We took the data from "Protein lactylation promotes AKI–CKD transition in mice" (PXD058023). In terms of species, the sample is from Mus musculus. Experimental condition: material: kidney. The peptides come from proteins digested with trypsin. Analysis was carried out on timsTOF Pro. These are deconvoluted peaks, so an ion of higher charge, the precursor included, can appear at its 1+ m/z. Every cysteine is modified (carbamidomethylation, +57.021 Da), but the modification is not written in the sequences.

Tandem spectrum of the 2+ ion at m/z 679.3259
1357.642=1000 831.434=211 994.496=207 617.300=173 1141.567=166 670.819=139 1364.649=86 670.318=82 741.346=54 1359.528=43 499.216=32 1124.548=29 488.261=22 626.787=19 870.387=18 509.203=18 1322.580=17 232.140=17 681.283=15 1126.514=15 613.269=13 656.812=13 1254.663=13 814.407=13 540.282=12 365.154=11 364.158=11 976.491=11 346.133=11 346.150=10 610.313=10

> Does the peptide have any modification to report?
Yes, it is modified: hydroxyisobutyrylation on K5.

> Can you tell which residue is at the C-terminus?
It is arginine (R).

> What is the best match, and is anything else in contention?
DTFYK[hydroxyisobutyryl]EQQGR
Certainty: fairly high, 90%

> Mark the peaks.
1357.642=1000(parent) 831.434=211(y6) 994.496=207(y7) 617.300=173(y5) 1141.567=166(y8) 670.819=139(parent-NH3^2) 1364.649=86(unassigned) 670.318=82(parent-H2O^2) 741.346=54(b5) 1359.528=43(unassigned) 499.216=32(unassigned) 1124.548=29(y8-NH3) 488.261=22(y4) 626.787=19(unassigned) 870.387=18(b6) 509.203=18(b4-H2O) 1322.580=17(unassigned) 232.140=17(y2) 681.283=15(unassigned) 1126.514=15(b8) 613.269=13(unassigned) 656.812=13(unassigned) 1254.663=13(unassigned) 814.407=13(y6-NH3) 540.282=12(unassigned) 365.154=11(unassigned) 364.158=11(unassigned) 976.491=11(y7-H2O) 346.133=11(unassigned) 346.150=10(unassigned) 610.313=10(unassigned)

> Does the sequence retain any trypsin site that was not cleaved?
Zero.

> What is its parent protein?
MICOS complex subunit Mic25 (Chchd6, Q91VN4), residues 190 to 199.

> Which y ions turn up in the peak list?
y2, y4, y5, y6, y7 and y8.

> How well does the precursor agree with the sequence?
Expected m/z 679.3228; deviation +4.6 ppm.